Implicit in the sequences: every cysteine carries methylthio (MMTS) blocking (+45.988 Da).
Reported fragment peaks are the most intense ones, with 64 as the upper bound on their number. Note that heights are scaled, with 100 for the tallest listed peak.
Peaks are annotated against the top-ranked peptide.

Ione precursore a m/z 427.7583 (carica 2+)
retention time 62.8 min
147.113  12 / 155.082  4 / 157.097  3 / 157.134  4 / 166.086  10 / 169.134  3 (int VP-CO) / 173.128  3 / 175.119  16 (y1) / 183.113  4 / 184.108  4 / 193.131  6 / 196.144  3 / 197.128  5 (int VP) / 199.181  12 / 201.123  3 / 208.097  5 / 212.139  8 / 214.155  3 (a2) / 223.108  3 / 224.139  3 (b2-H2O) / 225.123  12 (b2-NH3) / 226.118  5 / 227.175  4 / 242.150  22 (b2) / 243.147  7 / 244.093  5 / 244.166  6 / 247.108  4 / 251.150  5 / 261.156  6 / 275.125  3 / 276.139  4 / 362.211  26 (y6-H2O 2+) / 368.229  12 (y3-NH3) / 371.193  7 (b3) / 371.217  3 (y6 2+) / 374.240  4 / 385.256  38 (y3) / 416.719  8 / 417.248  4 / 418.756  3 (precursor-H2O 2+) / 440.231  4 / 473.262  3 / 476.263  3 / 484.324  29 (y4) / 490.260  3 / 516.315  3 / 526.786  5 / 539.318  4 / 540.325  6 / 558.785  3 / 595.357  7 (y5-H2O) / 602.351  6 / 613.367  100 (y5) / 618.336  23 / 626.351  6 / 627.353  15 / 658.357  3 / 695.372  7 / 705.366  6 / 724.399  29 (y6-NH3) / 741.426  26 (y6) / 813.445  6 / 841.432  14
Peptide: LQEVPLR
Estimated confidence: 99%
Alternative assignments: none
PTMs: none; Monoisotopic mass: 853.5022 Da; Matched intensity: 56%; Backbone bonds with an ion: 5 of 6; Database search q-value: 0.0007; Source protein: Small subunit processome component 20 homolog (Utp20, Q5XG71); Protein positions: 716-722; Neutral mass: 853.502 Da; Residues the ladder does not order: P5-L6

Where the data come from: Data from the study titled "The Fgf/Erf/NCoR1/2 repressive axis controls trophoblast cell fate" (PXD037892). Derived from Mus musculus. Peptides were generated by digestion with trypsin. The spectra were recorded with HCD fragmentation.